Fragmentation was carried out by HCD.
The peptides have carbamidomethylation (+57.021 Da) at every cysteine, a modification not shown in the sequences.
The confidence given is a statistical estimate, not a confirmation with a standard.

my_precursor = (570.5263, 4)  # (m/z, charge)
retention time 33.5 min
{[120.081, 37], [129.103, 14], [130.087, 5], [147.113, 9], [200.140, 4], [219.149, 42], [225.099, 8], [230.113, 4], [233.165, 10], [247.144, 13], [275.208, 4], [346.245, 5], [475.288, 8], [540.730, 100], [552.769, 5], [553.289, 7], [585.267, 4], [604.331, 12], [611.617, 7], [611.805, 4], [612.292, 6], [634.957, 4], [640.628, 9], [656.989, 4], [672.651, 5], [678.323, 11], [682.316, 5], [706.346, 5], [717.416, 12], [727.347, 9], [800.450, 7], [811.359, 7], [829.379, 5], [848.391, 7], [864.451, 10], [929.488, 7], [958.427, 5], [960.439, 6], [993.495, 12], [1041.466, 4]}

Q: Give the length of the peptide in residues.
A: Number of residues: 19.

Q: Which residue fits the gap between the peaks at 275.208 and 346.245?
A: Observed difference: 71.037. Matching residue: alanine (A). Residue mass: 71.037.

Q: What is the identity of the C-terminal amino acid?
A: K, that is, lysine.

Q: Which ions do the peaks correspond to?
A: [(219.15, "a2"), (120.08, "F immonium"), (129.10, "y1-H2O"), (247.14, "b2"), (993.50, "y8"), (604.33, "y5"), (717.42, "y6"), (678.32, "y17^3"), (864.45, "y7"), (147.11, "y1"), (727.35, "y18^3"), (640.63, "y16^3"), (225.10, "int SH"), (475.29, "y4"), (848.39, "y14^2"), (611.62, "y15^3"), (800.45, "y7-CH4SO"), (960.44, "y16^2"), (552.77, "y9-NH3^2"), (958.43, "b16-H2O^2"), (346.25, "y3"), (829.38, "b14-H2O^2"), (130.09, "y1-NH3"), (200.14, "int AK"), (230.11, "int TQ"), (275.21, "y2"), (611.81, "y10^2")]

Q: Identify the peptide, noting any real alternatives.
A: VFISHSQEETQEM[Oxidation]LEEAKK (0.99)

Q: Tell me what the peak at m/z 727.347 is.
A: Assignment for m/z 727.347: y18^3, i.e. the last 18 residues (FISHSQEETQEMLEEAKK), charge 3+.

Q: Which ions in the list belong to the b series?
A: b2.

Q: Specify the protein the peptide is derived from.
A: Prefoldin subunit 4 (PFDN4, Q9NQP4), residues 74 to 92.

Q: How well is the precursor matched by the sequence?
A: Against the calculated m/z of 570.5270, the error is -1.2 ppm.